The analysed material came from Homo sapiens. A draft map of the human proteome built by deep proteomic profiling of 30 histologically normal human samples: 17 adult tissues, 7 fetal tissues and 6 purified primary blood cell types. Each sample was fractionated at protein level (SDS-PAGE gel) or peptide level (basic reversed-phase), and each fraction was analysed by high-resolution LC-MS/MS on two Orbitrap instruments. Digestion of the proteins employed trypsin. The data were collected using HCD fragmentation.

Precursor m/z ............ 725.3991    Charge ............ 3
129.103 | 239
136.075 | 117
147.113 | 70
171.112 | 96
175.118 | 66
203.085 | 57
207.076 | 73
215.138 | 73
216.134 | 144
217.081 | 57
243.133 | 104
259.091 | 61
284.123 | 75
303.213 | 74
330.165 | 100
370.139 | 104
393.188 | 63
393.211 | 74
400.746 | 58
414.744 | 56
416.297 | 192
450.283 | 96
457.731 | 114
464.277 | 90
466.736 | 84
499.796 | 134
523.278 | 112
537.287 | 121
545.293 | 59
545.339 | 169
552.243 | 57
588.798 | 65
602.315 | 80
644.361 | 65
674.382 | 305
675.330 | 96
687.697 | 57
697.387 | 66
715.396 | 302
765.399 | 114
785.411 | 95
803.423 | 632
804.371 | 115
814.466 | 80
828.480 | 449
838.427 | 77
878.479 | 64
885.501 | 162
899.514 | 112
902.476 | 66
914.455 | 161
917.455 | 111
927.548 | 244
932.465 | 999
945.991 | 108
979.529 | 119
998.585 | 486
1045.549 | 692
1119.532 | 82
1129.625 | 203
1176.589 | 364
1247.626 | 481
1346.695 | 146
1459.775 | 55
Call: IGISKSELVAMLEEEELRK
Assignment confidence: almost certain
Calculated mass: 2173.1664 Da
Organism: Homo sapiens
Residues the ladder does not order: S6-E7
Labelled peaks:
mz,ion
147.113,y1 +K
303.213,y2 +R
416.297,y3 +L
545.339,y4 +E
674.382,y5 +E
803.423,y6 +E
932.465,y7 +E
466.736,y7(2+)
1045.549,y8 +L
523.278,y8(2+)
1176.589,y9 +M
588.798,y9(2+)
1247.626,y10 +A
1346.695,y11 +V
1459.775,y12 +L
838.427,y14(2+) +SE
902.476,y15(2+) +K
945.991,y16(2+) +S
687.697,y18(3+) +GI
171.112,b2 +IG
715.396,b7
828.480,b8 +L
414.744,b8(2+)
927.548,b9 +V
464.277,b9(2+)
998.585,b10 +A
499.796,b10(2+)
1129.625,b11 +M
129.103,y1-18
785.411,y6-18
393.211,y6-18(2+)
914.455,y7-18
457.731,y7-18(2+)
697.387,b7-18
203.085,int(AM)
215.138,int(EL-28)
216.134,int(SK)
217.081,int(SE)
243.133,int(EL)
259.091,int(EE)
330.165,int(SEL)